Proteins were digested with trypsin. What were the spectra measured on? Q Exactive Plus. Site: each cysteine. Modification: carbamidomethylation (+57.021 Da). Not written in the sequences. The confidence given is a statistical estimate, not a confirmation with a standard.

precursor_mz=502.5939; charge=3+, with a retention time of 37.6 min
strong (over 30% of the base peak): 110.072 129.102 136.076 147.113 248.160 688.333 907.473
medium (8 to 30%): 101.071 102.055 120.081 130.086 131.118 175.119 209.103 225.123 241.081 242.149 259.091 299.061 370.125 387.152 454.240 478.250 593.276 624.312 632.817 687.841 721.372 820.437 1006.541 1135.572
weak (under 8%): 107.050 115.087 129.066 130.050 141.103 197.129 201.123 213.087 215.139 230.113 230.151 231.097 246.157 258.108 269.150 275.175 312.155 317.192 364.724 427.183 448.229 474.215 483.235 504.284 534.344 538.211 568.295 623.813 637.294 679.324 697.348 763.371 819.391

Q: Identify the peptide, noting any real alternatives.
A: IQEEVSVKDTETK
Match probability: 99%

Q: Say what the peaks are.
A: imm(Q) = 101.071, imm(E) = 102.055, y1-H2O = 129.102, y1-NH3 = 130.086, y1 = 147.113, int. TE-H2O = 213.087, b2-NH3 = 225.123, int. QE-CO = 230.113, y2-H2O = 230.151, int. TE = 231.097, int. EE-H2O = 241.081, b2 = 242.149, y2 = 248.160, int. QE = 258.108, int. EE = 259.091, int. QEE = 387.152, y8++ = 454.240, y4 = 478.250, y10++ = 568.295, y5 = 593.276, y11-H2O++ = 623.813, y11++ = 632.817, y12-H2O++ = 687.841, y12-NH3++ = 688.333, y6 = 721.372, y7 = 820.437, y8 = 907.473, y9 = 1006.541

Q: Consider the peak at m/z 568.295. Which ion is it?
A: m/z 568.295, ion y10++, the last 10 residues (EVSVKDTETK), charge 2+.

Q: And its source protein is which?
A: Moesin/ezrin/radixin homolog 1 (Moe, Q170J7), residues 430 to 442 (not unique: other genes encoding it, 1).

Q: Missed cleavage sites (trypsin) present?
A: Missed cleavages: 1; C-terminal to K8.